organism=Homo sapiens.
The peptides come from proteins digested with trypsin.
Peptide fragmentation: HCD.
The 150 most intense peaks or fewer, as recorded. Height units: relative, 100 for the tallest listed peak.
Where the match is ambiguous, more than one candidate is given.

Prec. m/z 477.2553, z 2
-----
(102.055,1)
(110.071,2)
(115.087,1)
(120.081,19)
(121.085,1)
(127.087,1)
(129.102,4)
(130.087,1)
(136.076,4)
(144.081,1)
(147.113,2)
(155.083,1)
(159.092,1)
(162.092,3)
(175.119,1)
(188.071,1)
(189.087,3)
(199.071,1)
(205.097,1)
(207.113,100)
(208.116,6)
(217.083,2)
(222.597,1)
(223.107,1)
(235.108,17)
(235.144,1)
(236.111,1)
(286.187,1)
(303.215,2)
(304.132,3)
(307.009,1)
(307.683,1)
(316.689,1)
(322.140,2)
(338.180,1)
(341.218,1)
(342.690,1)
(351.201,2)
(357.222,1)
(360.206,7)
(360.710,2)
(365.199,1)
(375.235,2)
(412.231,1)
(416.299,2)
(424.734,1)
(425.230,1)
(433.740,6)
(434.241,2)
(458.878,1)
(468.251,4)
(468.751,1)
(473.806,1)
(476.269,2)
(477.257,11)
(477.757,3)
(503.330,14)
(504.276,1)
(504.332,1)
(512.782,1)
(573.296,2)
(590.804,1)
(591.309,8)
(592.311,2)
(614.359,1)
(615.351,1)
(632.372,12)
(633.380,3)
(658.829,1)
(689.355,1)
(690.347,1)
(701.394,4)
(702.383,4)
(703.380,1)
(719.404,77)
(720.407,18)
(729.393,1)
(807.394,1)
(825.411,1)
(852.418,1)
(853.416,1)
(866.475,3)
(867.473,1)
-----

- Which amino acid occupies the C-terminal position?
  Lysine (K).

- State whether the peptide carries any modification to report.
  None.

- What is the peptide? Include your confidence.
  SFSESLRK - 99%

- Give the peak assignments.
  y1: 147.113
y2: 303.215
y3: 416.299
y4: 503.330
y5: 632.372
y5++: 316.689
y6: 719.404
y6++: 360.206
y7: 866.475
y7++: 433.740
b2: 235.108
b3: 322.140
b7: 807.394
y1-H2O: 129.102
y1-NH3: 130.087
y2-NH3: 286.187
y5-H2O: 614.359
y5-NH3: 615.351
y5-H2O++: 307.683
y6-H2O: 701.394
y6-NH3: 702.383
y6-H2O++: 351.201
y7-H2O++: 424.734
y7-NH3++: 425.230
b3-H2O: 304.132
a2: 207.113
p-H2O++: 468.251
p++: 477.257
internal SE-CO: 189.087
internal SE-H2O: 199.071
internal SE: 217.083
internal SLR: 357.222
E immonium: 102.055
F immonium: 120.081
F immonium 13C: 121.085
a2 13C: 208.116
b2 13C: 236.111
y6++ 13C: 360.710
y7++ 13C: 434.241
p-H2O++ 13C: 468.751
p++ 13C: 477.757
y4 13C: 504.332
y5 13C: 633.380
y6-NH3 13C: 703.380
y6 13C: 720.407
y7 13C: 867.473

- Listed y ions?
  y1, y2, y3, y4, y5, y6 and y7.

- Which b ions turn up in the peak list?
  b2, b3 and b7.